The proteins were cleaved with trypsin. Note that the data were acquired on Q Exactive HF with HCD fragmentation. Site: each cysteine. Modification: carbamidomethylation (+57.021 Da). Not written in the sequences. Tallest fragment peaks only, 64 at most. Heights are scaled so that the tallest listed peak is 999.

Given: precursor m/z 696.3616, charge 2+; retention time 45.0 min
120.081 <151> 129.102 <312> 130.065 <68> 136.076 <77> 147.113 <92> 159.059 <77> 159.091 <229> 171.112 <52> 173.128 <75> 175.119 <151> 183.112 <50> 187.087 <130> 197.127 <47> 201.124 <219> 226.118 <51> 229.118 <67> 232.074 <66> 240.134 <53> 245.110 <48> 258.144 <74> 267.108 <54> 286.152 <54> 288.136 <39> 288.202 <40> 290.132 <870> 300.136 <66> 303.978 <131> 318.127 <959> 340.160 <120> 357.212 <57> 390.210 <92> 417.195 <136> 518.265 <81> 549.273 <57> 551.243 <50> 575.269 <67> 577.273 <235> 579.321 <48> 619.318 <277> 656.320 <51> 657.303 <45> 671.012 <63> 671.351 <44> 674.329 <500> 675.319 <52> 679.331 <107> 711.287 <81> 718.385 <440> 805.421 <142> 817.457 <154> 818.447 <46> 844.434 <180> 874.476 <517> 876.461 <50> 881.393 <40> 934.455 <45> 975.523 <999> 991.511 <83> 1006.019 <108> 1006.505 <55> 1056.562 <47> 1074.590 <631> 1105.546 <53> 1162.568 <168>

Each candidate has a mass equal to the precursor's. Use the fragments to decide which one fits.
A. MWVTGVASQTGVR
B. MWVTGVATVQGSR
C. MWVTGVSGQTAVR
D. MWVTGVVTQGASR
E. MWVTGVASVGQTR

D, namely MWVTGVVTQGASR. Matches among the b and y ions: 10 for A, 10 for B, 10 for C, 13 for D and 10 for E.

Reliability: 99%
Ions assigned: 175.119 = y1 +R; 390.210 = y4 +GAS; 518.265 = y5 +Q; 619.318 = y6 +T; 718.385 = y7 +V; 817.457 = y8 +V; 874.476 = y9 +G; 975.523 = y10 +T; 1074.590 = y11 +V; 318.127 = b2 +MW; 417.195 = b3 +V; 575.269 = b5 +TG; 674.329 = b6 +V; 656.320 = b6-H2O; 290.132 = a2; 173.128 = int. VT-CO; 183.112 = int. VT-H2O; 201.124 = int. VT; 240.134 = int. VTG-H2O; 258.144 = int. VTG; 357.212 = int. VTGV; 159.091 = imm(W)
Further peaks fit a co-eluting peptide: ACGNFGIPCELR (2+, m/z 697.33): 232.074 = b2; 288.202 = y2; 577.273 = y4; 844.434 = y7; 1105.546 = y9; 1162.568 = y10